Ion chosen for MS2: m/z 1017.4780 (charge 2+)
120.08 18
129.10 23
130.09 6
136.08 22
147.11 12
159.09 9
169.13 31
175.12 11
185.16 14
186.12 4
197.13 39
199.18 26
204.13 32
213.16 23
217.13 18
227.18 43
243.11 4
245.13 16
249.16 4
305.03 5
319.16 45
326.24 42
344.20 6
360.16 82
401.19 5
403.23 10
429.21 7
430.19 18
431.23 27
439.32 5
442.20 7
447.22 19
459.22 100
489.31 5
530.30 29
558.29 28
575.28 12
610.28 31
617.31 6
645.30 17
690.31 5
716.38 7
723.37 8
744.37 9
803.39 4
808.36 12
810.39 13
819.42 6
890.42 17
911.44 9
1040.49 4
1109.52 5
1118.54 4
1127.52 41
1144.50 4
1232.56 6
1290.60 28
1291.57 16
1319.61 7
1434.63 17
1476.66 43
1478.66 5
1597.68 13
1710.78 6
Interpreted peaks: 120.08 [imm(F)], 129.10 [y1-18], 130.09 [y1-17], 136.08 [imm(Y)], 147.11 [y1], 159.09 [imm(W)], 169.13 [a2], 186.12 [y2-18], 197.13 [b2], 204.13 [y2], 217.13 [PF-28 internal], 245.13 [PF internal], 319.16 [y3], 344.20 [b3], 360.16 [PFD internal], 429.21 [y4-18], 430.19 [y4-17], 431.23 [a4], 447.22 [y4], 459.22 [b4], 530.30 [a5], 558.29 [b5], 610.28 [y5], 645.30 [PFDVW internal], 716.38 [a6], 723.37 [y6], 744.37 [b6], 808.36 [PFDVWY internal], 810.39 [y7], 911.44 [y8], 1040.49 [y9], 1109.52 [y10-18], 1127.52 [y10], 1290.60 [y11], 1476.66 [y12]
Best hit: VPFDVWYSETSLYQN[Deamidated]GK
Estimated confidence: 0.99
Could also be: none in contention
Molecular formula: C95H132N20O30; Precursor mass error: -0.2 ppm; Share of listed intensity explained: 71%; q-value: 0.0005; Species: Bacillus subtilis

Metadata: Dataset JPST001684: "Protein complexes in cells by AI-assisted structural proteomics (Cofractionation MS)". This one is from Bacillus subtilis subsp. subtilis str. 168. Conditions of this sample: strain: 168. Protease: trypsin. The experiment used Q Exactive as its mass spectrometer.